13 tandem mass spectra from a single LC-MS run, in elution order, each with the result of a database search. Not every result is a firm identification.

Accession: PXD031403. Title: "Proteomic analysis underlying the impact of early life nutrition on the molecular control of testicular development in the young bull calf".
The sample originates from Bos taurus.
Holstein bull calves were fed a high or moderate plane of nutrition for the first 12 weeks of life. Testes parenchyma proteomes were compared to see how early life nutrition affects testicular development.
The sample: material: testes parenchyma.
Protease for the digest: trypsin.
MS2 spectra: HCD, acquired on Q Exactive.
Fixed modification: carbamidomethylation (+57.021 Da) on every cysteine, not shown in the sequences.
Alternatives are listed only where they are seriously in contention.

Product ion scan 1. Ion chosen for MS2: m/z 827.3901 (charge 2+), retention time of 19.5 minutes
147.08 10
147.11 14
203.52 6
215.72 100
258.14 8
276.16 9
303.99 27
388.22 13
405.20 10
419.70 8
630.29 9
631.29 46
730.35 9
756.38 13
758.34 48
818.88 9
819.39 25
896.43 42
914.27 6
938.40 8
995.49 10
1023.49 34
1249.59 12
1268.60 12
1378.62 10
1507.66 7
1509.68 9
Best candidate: REAGSEGAPPAPEEEK (confidence 90%)
Bonds covered: 6 of 15; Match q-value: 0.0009; Species: Bos taurus
Ions assigned:
147.08 10 none
147.11 14 y1+
203.52 6 none
215.72 100 none
258.14 8 y2-H2O+
276.16 9 y2+
303.99 27 none
388.22 13 none
405.20 10 y3+
419.70 8 b9-NH3++
630.29 9 b6+
631.29 46 y5+
730.35 9 none
756.38 13 none
758.34 48 b8+
818.88 9 precursor-NH3++
819.39 25 none
896.43 42 y8+
914.27 6 none
938.40 8 none
995.49 10 a11+
1023.49 34 b11+
1249.59 12 b13+
1268.60 12 none
1378.62 10 b14+
1507.66 7 b15+
1509.68 9 none

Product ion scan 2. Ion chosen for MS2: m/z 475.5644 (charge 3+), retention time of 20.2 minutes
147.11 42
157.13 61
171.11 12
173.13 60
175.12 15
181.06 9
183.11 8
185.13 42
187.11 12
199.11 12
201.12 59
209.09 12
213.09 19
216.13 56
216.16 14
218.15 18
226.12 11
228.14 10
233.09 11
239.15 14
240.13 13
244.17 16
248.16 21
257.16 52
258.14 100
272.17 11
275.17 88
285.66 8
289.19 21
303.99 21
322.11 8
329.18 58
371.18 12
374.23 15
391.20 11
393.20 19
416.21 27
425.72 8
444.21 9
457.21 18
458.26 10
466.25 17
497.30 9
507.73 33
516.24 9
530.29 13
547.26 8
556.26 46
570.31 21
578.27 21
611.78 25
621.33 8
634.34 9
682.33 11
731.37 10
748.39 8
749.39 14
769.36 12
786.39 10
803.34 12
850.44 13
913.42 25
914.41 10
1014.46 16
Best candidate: ALEPTGSSSEHGPR (confidence 99%)
Bonds covered: 9 of 13; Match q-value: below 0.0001; Species: Bos taurus
Ions assigned:
147.11 42 none
157.13 61 a2+
171.11 12 none
173.13 60 none
175.12 15 y1+
181.06 9 none
183.11 8 none
185.13 42 b2+
187.11 12 none
199.11 12 none
201.12 59 none
209.09 12 none
213.09 19 none
216.13 56 none
216.16 14 none
218.15 18 none
226.12 11 none
228.14 10 none
233.09 11 none
239.15 14 none
240.13 13 none
244.17 16 none
248.16 21 none
257.16 52 none
258.14 100 none
272.17 11 y2+
275.17 88 none
285.66 8 none
289.19 21 none
303.99 21 none
322.11 8 none
329.18 58 none
371.18 12 y11+++
374.23 15 none
391.20 11 none
393.20 19 none
416.21 27 none
425.72 8 none
444.21 9 none
457.21 18 y9++
458.26 10 none
466.25 17 y4+
497.30 9 none
507.73 33 y10++
516.24 9 none
530.29 13 none
547.26 8 y11-H2O++
556.26 46 y11++
570.31 21 none
578.27 21 y5-NH3+
611.78 25 y12-H2O++
621.33 8 none
634.34 9 none
682.33 11 y6+
731.37 10 none
748.39 8 none
749.39 14 none
769.36 12 y7+
786.39 10 none
803.34 12 none
850.44 13 none
913.42 25 y9+
914.41 10 none
1014.46 16 y10+

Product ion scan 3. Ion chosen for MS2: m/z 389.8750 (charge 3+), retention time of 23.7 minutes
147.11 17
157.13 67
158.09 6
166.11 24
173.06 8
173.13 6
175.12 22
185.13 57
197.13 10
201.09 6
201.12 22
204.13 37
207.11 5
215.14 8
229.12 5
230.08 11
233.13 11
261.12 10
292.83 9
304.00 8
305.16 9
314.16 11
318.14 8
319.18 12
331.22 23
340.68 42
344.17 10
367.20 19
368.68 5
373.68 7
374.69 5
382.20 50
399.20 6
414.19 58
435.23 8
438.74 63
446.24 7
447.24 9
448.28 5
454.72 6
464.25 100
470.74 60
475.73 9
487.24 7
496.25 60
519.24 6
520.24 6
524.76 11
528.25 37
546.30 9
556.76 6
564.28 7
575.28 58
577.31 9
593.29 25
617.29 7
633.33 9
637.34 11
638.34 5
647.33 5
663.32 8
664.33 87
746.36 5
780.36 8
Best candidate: HREELDQLK (confidence 85%)
Bonds covered: 3 of 8; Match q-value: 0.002; Species: Bos taurus
Ions assigned:
147.11 17 y1+
157.13 67 none
158.09 6 none
166.11 24 none
173.06 8 none
173.13 6 none
175.12 22 none
185.13 57 none
197.13 10 none
201.09 6 none
201.12 22 none
204.13 37 none
207.11 5 none
215.14 8 none
229.12 5 none
230.08 11 none
233.13 11 none
261.12 10 none
292.83 9 none
304.00 8 none
305.16 9 none
314.16 11 none
318.14 8 none
319.18 12 none
331.22 23 none
340.68 42 none
344.17 10 none
367.20 19 none
368.68 5 none
373.68 7 none
374.69 5 none
382.20 50 none
399.20 6 none
414.19 58 none
435.23 8 none
438.74 63 none
446.24 7 none
447.24 9 none
448.28 5 none
454.72 6 b7++
464.25 100 none
470.74 60 none
475.73 9 none
487.24 7 none
496.25 60 none
519.24 6 none
520.24 6 none
524.76 11 none
528.25 37 none
546.30 9 none
556.76 6 none
564.28 7 none
575.28 58 none
577.31 9 none
593.29 25 none
617.29 7 none
633.33 9 none
637.34 11 none
638.34 5 none
647.33 5 b5-H2O+
663.32 8 none
664.33 87 none
746.36 5 none
780.36 8 b6+

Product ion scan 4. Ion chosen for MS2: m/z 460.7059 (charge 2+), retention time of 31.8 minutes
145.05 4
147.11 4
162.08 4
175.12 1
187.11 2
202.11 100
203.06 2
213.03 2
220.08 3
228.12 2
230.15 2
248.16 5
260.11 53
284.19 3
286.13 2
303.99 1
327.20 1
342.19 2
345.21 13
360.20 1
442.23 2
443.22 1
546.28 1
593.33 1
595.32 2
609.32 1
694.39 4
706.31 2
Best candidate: DVCWGQR (confidence 90%)
Bonds covered: 4 of 6; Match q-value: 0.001; Species: Bos taurus
Ions assigned:
145.05 4 none
147.11 4 none
162.08 4 none
175.12 1 y1+
187.11 2 a2+
202.11 100 none
203.06 2 none
213.03 2 none
220.08 3 none
228.12 2 none
230.15 2 none
248.16 5 none
260.11 53 none
284.19 3 none
286.13 2 none
303.99 1 none
327.20 1 none
342.19 2 y3-H2O+
345.21 13 none
360.20 1 y3+
442.23 2 none
443.22 1 none
546.28 1 y4+
593.33 1 none
595.32 2 none
609.32 1 none
694.39 4 none
706.31 2 y5+

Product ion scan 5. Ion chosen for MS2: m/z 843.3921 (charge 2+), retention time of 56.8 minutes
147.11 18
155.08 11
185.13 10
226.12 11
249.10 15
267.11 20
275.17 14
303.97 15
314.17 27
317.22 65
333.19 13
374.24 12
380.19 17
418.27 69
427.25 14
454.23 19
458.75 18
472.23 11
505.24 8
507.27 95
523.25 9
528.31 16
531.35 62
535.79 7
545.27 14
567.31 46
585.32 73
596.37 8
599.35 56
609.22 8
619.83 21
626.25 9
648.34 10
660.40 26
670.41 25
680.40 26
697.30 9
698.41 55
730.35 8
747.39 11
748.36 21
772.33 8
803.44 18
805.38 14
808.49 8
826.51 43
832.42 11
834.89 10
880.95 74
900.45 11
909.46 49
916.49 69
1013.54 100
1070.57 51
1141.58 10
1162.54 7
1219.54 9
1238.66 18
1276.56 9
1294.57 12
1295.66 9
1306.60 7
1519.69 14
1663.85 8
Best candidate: EHIMQM[Oxidation]LQNPDWK (confidence 55%) / EHIM[Oxidation]QMLQNPDWK (confidence 35%)
Species: Bos taurus
Ions assigned (best match):
147.11 18 y1+
155.08 11 none
185.13 10 none
226.12 11 none
249.10 15 b2-H2O+
267.11 20 b2+
275.17 14 none
303.97 15 none
314.17 27 none
317.22 65 none
333.19 13 y2+
374.24 12 none
380.19 17 b3+
418.27 69 none
427.25 14 none
454.23 19 none
458.75 18 none
472.23 11 none
505.24 8 b8-H2O++
507.27 95 none
523.25 9 none
528.31 16 none
531.35 62 none
535.79 7 none
545.27 14 y4+
567.31 46 none
585.32 73 none
596.37 8 none
599.35 56 none
609.22 8 none
619.83 21 none
626.25 9 none
648.34 10 none
660.40 26 none
670.41 25 none
680.40 26 none
697.30 9 none
698.41 55 none
730.35 8 none
747.39 11 none
748.36 21 none
772.33 8 none
803.44 18 none
805.38 14 none
808.49 8 none
826.51 43 none
832.42 11 none
834.89 10 precursor-NH3++
880.95 74 none
900.45 11 y7+
909.46 49 none
916.49 69 none
1013.54 100 none
1070.57 51 none
1141.58 10 none
1162.54 7 none
1219.54 9 none
1238.66 18 none
1276.56 9 none
1294.57 12 none
1295.66 9 none
1306.60 7 y10+
1519.69 14 none
1663.85 8 none

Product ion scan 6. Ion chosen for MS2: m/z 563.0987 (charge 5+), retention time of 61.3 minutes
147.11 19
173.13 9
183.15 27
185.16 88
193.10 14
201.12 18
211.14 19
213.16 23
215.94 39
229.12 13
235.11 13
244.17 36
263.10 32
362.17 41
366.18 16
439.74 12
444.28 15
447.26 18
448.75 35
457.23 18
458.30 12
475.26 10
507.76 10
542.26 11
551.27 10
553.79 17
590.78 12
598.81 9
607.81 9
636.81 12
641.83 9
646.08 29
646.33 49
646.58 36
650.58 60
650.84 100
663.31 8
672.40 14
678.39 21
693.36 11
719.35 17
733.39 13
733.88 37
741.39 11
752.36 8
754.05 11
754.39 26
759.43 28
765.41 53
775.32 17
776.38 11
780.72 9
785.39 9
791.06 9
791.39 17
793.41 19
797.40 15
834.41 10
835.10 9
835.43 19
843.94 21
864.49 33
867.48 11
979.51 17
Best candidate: LVPLEHGEIHTSLINGRPSSDDLSPK (confidence 90%)
Bonds covered: 10 of 25; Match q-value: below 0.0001; Species: Bos taurus
Ions assigned:
147.11 19 y1+
173.13 9 none
183.15 27 none
185.16 88 a2+
193.10 14 none
201.12 18 none
211.14 19 none
213.16 23 b2+
215.94 39 none
229.12 13 none
235.11 13 none
244.17 36 y2+
263.10 32 none
362.17 41 none
366.18 16 none
439.74 12 none
444.28 15 y4+
447.26 18 none
448.75 35 none
457.23 18 none
458.30 12 none
475.26 10 none
507.76 10 none
542.26 11 none
551.27 10 none
553.79 17 none
590.78 12 none
598.81 9 none
607.81 9 none
636.81 12 y12++
641.83 9 none
646.08 29 none
646.33 49 y18+++
646.58 36 none
650.58 60 none
650.84 100 none
663.31 8 int. PLEHGE
672.40 14 none
678.39 21 none
693.36 11 y13++
719.35 17 none
733.39 13 none
733.88 37 none
741.39 11 y14-NH3++
752.36 8 none
754.05 11 y21+++
754.39 26 y21+++ 13C
759.43 28 none
765.41 53 none
775.32 17 none
776.38 11 none
780.72 9 none
785.39 9 none
791.06 9 none
791.39 17 none
793.41 19 y15++
797.40 15 none
834.41 10 none
835.10 9 none
835.43 19 y16-NH3++
843.94 21 y16++
864.49 33 none
867.48 11 none
979.51 17 none
Probably mixed in: FDVSGYPTIK (2+), giving b2+ 263.10, b3+ 362.17, y4+ 458.30, y6+ 678.39, y7+ 765.41, y8+ 864.49, y9+ 979.51

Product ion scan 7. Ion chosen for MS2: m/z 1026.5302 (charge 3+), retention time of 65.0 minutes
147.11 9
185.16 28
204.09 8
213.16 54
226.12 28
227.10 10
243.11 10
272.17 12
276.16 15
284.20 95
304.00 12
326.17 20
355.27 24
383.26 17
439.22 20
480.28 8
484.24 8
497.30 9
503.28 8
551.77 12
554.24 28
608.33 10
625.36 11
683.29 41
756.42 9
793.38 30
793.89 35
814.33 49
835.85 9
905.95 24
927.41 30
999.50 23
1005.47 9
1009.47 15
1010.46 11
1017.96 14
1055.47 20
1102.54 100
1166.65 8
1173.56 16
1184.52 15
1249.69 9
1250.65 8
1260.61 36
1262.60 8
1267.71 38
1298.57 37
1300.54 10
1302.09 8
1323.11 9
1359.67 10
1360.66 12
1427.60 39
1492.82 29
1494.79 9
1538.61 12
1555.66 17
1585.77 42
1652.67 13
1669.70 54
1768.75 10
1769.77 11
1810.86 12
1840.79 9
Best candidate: GGKPGLTVAGSIQTPQPEVSAPSANTEGLEGK (confidence 90%)
Bonds covered: 10 of 31; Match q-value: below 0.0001; Species: Bos taurus
Ions assigned:
147.11 9 y1+
185.16 28 none
204.09 8 none
213.16 54 none
226.12 28 b3-NH3+
227.10 10 none
243.11 10 none
272.17 12 none
276.16 15 none
284.20 95 none
304.00 12 none
326.17 20 int. PEV
355.27 24 none
383.26 17 none
439.22 20 none
480.28 8 none
484.24 8 int. PEVSA
497.30 9 none
503.28 8 y5+
551.77 12 y11++
554.24 28 none
608.33 10 none
625.36 11 b14-H2O++
683.29 41 none
756.42 9 none
793.38 30 y16++
793.89 35 y16++ 13C
814.33 49 none
835.85 9 none
905.95 24 y18++
927.41 30 none
999.50 23 none
1005.47 9 y10+
1009.47 15 none
1010.46 11 none
1017.96 14 none
1055.47 20 none
1102.54 100 y11+
1166.65 8 b13+
1173.56 16 y12+
1184.52 15 none
1249.69 9 b14-H2O+
1250.65 8 b14-NH3+
1260.61 36 y13+
1262.60 8 none
1267.71 38 b14+
1298.57 37 none
1300.54 10 none
1302.09 8 none
1323.11 9 none
1359.67 10 y14+
1360.66 12 none
1427.60 39 none
1492.82 29 b16+
1494.79 9 none
1538.61 12 none
1555.66 17 none
1585.77 42 y16+
1652.67 13 none
1669.70 54 none
1768.75 10 none
1769.77 11 none
1810.86 12 y18+
1840.79 9 none
Probably mixed in: VLAVNQENEQLMEDYEK (2+), giving b2+ 213.16, y2+ 276.16, b3+ 284.20, b4+ 383.26, y3+ 439.22, b5+ 497.30, y4+ 554.24, y5+ 683.29, y6+ 814.33, y7+ 927.41, y8+ 1055.47, y9+ 1184.52, y11+ 1427.60, y12+ 1555.66, y13+ 1669.70

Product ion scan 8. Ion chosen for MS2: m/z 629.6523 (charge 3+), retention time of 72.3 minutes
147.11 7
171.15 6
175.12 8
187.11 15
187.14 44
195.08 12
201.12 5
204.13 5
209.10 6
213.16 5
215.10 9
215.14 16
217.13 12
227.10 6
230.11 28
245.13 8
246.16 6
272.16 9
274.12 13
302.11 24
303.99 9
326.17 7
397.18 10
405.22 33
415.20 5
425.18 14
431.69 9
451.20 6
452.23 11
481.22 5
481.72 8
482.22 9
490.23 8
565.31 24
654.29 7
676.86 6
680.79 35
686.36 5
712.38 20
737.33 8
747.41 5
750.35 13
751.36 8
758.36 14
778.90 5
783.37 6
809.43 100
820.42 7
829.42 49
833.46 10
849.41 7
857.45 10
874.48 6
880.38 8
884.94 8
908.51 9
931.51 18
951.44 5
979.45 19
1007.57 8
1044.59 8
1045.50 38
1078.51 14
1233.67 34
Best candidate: TQTADHPEVVPFLYNR (confidence 99%)
Bonds covered: 10 of 15; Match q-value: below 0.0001; Species: Bos taurus
Ions assigned:
147.11 7 none
171.15 6 none
175.12 8 y1+
187.11 15 none
187.14 44 none
195.08 12 none
201.12 5 none
204.13 5 none
209.10 6 none
213.16 5 none
215.10 9 none
215.14 16 none
217.13 12 int. PF-CO
227.10 6 int. PE
230.11 28 b2+
245.13 8 int. PF
246.16 6 none
272.16 9 none
274.12 13 none
302.11 24 none
303.99 9 none
326.17 7 int. PEV
397.18 10 none
405.22 33 y6++
415.20 5 none
425.18 14 int. TADH
431.69 9 b8-H2O++
451.20 6 none
452.23 11 y3+
481.22 5 b9-H2O++
481.72 8 b9-NH3++
482.22 9 b9-NH3++ 13C
490.23 8 b9++
565.31 24 y4+
654.29 7 b6+
676.86 6 y11-H2O++
680.79 35 none
686.36 5 none
712.38 20 y5+
737.33 8 none
747.41 5 none
750.35 13 none
751.36 8 none
758.36 14 none
778.90 5 y13++
783.37 6 none
809.43 100 y6+
820.42 7 y14-H2O++
829.42 49 y14++
833.46 10 none
849.41 7 none
857.45 10 none
874.48 6 none
880.38 8 b8+
884.94 8 y15-NH3++
908.51 9 y7+
931.51 18 none
951.44 5 none
979.45 19 b9+
1007.57 8 y8+
1044.59 8 none
1045.50 38 none
1078.51 14 b10+
1233.67 34 y10+

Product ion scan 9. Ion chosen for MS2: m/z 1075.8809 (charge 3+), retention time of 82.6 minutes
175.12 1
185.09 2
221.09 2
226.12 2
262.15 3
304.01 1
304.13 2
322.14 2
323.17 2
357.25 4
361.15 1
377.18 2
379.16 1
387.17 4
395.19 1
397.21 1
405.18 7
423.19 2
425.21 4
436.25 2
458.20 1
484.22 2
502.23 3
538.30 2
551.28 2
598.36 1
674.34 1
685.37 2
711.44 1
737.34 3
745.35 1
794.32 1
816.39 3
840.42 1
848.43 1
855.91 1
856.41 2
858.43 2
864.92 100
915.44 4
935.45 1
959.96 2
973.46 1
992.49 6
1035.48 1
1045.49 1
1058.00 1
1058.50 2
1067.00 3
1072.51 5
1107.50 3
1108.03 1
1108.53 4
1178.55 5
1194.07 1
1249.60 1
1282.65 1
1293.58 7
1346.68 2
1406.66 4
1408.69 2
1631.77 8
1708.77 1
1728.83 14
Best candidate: VTGVQLLQTSAPQPISCDPSTMTHGYVPIK (confidence 60%)
Ions assigned:
175.12 1 none
185.09 2 none
221.09 2 none
226.12 2 none
262.15 3 none
304.01 1 none
304.13 2 none
322.14 2 none
323.17 2 none
357.25 4 y3+
361.15 1 none
377.18 2 none
379.16 1 none
387.17 4 none
395.19 1 none
397.21 1 none
405.18 7 none
423.19 2 none
425.21 4 none
436.25 2 none
458.20 1 none
484.22 2 none
502.23 3 none
538.30 2 none
551.28 2 none
598.36 1 b6+
674.34 1 none
685.37 2 none
711.44 1 b7+
737.34 3 none
745.35 1 none
794.32 1 none
816.39 3 none
840.42 1 none
848.43 1 none
855.91 1 none
856.41 2 none
858.43 2 none
864.92 100 none
915.44 4 none
935.45 1 none
959.96 2 none
973.46 1 none
992.49 6 none
1035.48 1 none
1045.49 1 none
1058.00 1 none
1058.50 2 none
1067.00 3 none
1072.51 5 none
1107.50 3 none
1108.03 1 none
1108.53 4 none
1178.55 5 none
1194.07 1 y22++
1249.60 1 y23-NH3++
1282.65 1 none
1293.58 7 none
1346.68 2 none
1406.66 4 none
1408.69 2 none
1631.77 8 none
1708.77 1 none
1728.83 14 none

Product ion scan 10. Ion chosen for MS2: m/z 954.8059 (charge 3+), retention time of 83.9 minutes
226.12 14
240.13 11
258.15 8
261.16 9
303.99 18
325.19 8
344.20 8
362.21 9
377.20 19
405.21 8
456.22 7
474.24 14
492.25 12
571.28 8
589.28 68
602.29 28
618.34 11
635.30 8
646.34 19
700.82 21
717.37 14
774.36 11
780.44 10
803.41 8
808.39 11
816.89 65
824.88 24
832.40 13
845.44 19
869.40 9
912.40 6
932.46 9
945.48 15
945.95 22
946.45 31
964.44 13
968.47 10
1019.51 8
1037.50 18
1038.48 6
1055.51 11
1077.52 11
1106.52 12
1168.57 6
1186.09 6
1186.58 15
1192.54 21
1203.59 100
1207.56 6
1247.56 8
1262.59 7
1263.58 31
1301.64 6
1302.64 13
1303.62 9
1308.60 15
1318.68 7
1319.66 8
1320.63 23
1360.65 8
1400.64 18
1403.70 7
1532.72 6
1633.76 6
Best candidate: ASVFSPPSSQDSGLVSLPSSSPIGNESTK (confidence 90%)
Bonds covered: 12 of 28; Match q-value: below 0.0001; Species: Bos taurus
Ions assigned:
226.12 14 none
240.13 11 b3-H2O+
258.15 8 b3+
261.16 9 none
303.99 18 none
325.19 8 none
344.20 8 none
362.21 9 none
377.20 19 none
405.21 8 b4+
456.22 7 none
474.24 14 b5-H2O+
492.25 12 b5+
571.28 8 none
589.28 68 none
602.29 28 y12++
618.34 11 none
635.30 8 y6+
646.34 19 none
700.82 21 none
717.37 14 none
774.36 11 none
780.44 10 none
803.41 8 none
808.39 11 none
816.89 65 none
824.88 24 none
832.40 13 none
845.44 19 y8+
869.40 9 none
912.40 6 none
932.46 9 y9+
945.48 15 none
945.95 22 none
946.45 31 none
964.44 13 none
968.47 10 none
1019.51 8 y10+
1037.50 18 none
1038.48 6 none
1055.51 11 none
1077.52 11 none
1106.52 12 y11+
1168.57 6 none
1186.09 6 y24++
1186.58 15 y12-NH3+
1192.54 21 none
1203.59 100 y12+
1207.56 6 none
1247.56 8 b13+
1262.59 7 none
1263.58 31 none
1301.64 6 none
1302.64 13 none
1303.62 9 none
1308.60 15 none
1318.68 7 none
1319.66 8 none
1320.63 23 none
1360.65 8 b14+
1400.64 18 none
1403.70 7 y14+
1532.72 6 none
1633.76 6 none

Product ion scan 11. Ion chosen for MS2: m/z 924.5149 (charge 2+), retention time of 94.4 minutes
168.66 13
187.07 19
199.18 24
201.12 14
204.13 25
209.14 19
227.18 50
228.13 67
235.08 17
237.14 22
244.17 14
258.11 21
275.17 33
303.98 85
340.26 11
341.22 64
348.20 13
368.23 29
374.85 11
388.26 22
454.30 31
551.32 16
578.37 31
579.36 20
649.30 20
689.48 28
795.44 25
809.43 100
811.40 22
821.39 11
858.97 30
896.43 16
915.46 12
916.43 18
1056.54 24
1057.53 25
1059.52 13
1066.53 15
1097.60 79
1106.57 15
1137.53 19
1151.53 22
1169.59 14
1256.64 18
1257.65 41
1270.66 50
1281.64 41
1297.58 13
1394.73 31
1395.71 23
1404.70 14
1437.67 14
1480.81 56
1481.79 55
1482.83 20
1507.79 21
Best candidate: INIILSETDRDPLHVI (confidence 99%)
Bonds covered: 8 of 15; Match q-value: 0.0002; Species: Bos taurus
Ions assigned:
168.66 13 none
187.07 19 none
199.18 24 none
201.12 14 none
204.13 25 none
209.14 19 none
227.18 50 none
228.13 67 b2+
235.08 17 none
237.14 22 none
244.17 14 none
258.11 21 none
275.17 33 none
303.98 85 none
340.26 11 int. IIL
341.22 64 b3+
348.20 13 int. PLH
368.23 29 y3+
374.85 11 none
388.26 22 none
454.30 31 b4+
551.32 16 none
578.37 31 y5+
579.36 20 none
649.30 20 none
689.48 28 none
795.44 25 none
809.43 100 b14++
811.40 22 none
821.39 11 none
858.97 30 b15++
896.43 16 none
915.46 12 none
916.43 18 none
1056.54 24 none
1057.53 25 none
1059.52 13 none
1066.53 15 none
1097.60 79 none
1106.57 15 none
1137.53 19 none
1151.53 22 none
1169.59 14 none
1256.64 18 none
1257.65 41 none
1270.66 50 b11+
1281.64 41 y11+
1297.58 13 none
1394.73 31 y12+
1395.71 23 none
1404.70 14 none
1437.67 14 none
1480.81 56 b13+
1481.79 55 none
1482.83 20 none
1507.79 21 none
Probably mixed in: GEADAM[Oxidation]SLDGGYLYIAGK (2+), giving b2+ 187.07, y2+ 204.13, b3+ 258.11, y3+ 275.17, y4+ 388.26, y5+ 551.32, y10+ 1056.54

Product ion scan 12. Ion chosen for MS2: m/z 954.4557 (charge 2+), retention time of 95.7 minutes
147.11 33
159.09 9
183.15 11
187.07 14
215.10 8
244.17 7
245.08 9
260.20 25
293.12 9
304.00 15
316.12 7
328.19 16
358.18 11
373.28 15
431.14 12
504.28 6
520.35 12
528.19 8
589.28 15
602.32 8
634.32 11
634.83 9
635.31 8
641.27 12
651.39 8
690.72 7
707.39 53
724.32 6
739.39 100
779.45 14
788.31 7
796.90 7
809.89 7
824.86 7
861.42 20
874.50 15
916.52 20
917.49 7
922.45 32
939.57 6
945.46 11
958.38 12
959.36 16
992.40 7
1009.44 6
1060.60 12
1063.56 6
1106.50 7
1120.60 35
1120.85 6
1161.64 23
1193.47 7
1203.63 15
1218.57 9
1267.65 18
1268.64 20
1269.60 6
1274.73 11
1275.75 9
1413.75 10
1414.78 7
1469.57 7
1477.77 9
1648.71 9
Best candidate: ADEDPIM[Oxidation]GFHQMFLLK (confidence 99%)
Bonds covered: 13 of 15; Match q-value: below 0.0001; Species: Bos taurus
Ions assigned:
147.11 33 y1+
159.09 9 none
183.15 11 none
187.07 14 b2+
215.10 8 none
244.17 7 none
245.08 9 int. DE
260.20 25 y2+
293.12 9 none
304.00 15 none
316.12 7 b3+
328.19 16 none
358.18 11 int. PIM[Oxidation]
373.28 15 y3+
431.14 12 b4+
504.28 6 none
520.35 12 y4+
528.19 8 b5+
589.28 15 none
602.32 8 y10-CH4SO++
634.32 11 y10++
634.83 9 none
635.31 8 none
641.27 12 b6+
651.39 8 y5+
690.72 7 none
707.39 53 y12-CH4SO++
724.32 6 b7-CH4SO+
739.39 100 y12++
779.45 14 y6+
788.31 7 b7+
796.90 7 y13++
809.89 7 none
824.86 7 b14++
861.42 20 y14++
874.50 15 none
916.52 20 y7+
917.49 7 none
922.45 32 precursor-CH4SO++
939.57 6 none
945.46 11 precursor-H2O++
958.38 12 none
959.36 16 none
992.40 7 b9+
1009.44 6 none
1060.60 12 none
1063.56 6 none
1106.50 7 none
1120.60 35 y9+
1120.85 6 none
1161.64 23 none
1193.47 7 none
1203.63 15 y10-CH4SO+
1218.57 9 none
1267.65 18 y10+
1268.64 20 y10+ 13C
1269.60 6 none
1274.73 11 none
1275.75 9 none
1413.75 10 none
1414.78 7 none
1469.57 7 none
1477.77 9 y12+
1648.71 9 b14+

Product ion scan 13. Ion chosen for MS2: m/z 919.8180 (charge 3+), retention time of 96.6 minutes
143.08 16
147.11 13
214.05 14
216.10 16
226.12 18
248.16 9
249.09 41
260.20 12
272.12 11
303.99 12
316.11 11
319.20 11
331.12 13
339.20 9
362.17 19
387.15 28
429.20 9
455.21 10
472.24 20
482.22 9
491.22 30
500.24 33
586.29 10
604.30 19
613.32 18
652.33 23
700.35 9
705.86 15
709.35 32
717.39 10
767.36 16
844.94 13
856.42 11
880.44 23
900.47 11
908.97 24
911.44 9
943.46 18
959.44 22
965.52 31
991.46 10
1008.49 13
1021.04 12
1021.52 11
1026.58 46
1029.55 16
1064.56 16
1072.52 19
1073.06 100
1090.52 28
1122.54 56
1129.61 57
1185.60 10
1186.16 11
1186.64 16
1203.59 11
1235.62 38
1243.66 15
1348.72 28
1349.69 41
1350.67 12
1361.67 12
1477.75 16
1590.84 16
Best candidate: AAEDLLSQIQENYQKPQEELAVLK (confidence 99%)
Bonds covered: 12 of 23; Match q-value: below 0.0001; Species: Bos taurus
Ions assigned:
143.08 16 b2+
147.11 13 y1+
214.05 14 none
216.10 16 none
226.12 18 none
248.16 9 none
249.09 41 none
260.20 12 y2+
272.12 11 b3+
303.99 12 none
316.11 11 int. AED
319.20 11 none
331.12 13 none
339.20 9 none
362.17 19 none
387.15 28 b4+
429.20 9 int. AEDL
455.21 10 none
472.24 20 a5+
482.22 9 b5-H2O+
491.22 30 none
500.24 33 b5+
586.29 10 none
604.30 19 none
613.32 18 b6+
652.33 23 none
700.35 9 b7+
705.86 15 none
709.35 32 none
717.39 10 none
767.36 16 none
844.94 13 y14++
856.42 11 none
880.44 23 none
900.47 11 y15-NH3++
908.97 24 y15++
911.44 9 none
943.46 18 none
959.44 22 none
965.52 31 y16++
991.46 10 none
1008.49 13 none
1021.04 12 y17-NH3++
1021.52 11 none
1026.58 46 y9+
1029.55 16 y17++
1064.56 16 none
1072.52 19 none
1073.06 100 y18++
1090.52 28 none
1122.54 56 none
1129.61 57 y19++
1185.60 10 none
1186.16 11 y20++
1186.64 16 none
1203.59 11 none
1235.62 38 none
1243.66 15 y21++
1348.72 28 none
1349.69 41 none
1350.67 12 none
1361.67 12 none
1477.75 16 none
1590.84 16 none
Probably mixed in: TM[Oxidation]LELLNQLDGFEATK (2+), giving y2+ 248.16, b2+ 249.09, y3+ 319.20, b4+ 491.22, b5+ 604.30, y6+ 652.33, b6+ 717.39, y8+ 880.44, y10+ 1122.54, y11+ 1235.62, y12+ 1348.72, y13+ 1477.75, y14+ 1590.84